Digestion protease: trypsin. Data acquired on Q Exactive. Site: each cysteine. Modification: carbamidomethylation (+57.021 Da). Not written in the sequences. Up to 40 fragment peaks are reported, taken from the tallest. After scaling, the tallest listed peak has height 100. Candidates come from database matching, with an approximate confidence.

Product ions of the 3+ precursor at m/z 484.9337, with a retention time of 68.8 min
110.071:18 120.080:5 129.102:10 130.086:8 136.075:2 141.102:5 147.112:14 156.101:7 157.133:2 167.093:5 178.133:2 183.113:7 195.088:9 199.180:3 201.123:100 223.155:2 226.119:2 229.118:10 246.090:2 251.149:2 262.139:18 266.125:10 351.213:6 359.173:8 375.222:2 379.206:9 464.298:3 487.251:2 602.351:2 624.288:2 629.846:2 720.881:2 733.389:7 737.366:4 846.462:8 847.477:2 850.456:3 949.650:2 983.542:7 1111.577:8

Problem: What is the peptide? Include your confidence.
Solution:
1. DLLAGHLMNLIDK: very high, 99%

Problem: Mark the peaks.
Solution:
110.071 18 immonium H
120.080 5 unknown
129.102 10 y1-H2O
130.086 8 y1-NH3
136.075 2 unknown
141.102 5 unknown
147.112 14 y1
156.101 7 unknown
157.133 2 unknown
167.093 5 GH-CO internal
178.133 2 unknown
183.113 7 unknown
195.088 9 GH internal
199.180 3 unknown
201.123 100 a2
223.155 2 HL-CO internal
226.119 2 unknown
229.118 10 b2
246.090 2 MN internal
251.149 2 HL internal
262.139 18 y2
266.125 10 AGH internal
351.213 6 unknown
359.173 8 LMN internal
375.222 2 y3
379.206 9 LAGH internal
464.298 3 unknown
487.251 2 unknown
602.351 2 y5
624.288 2 unknown
629.846 2 unknown
720.881 2 unknown
733.389 7 y6
737.366 4 unknown
846.462 8 y7
847.477 2 unknown
850.456 3 unknown
949.650 2 unknown
983.542 7 y8
1111.577 8 y10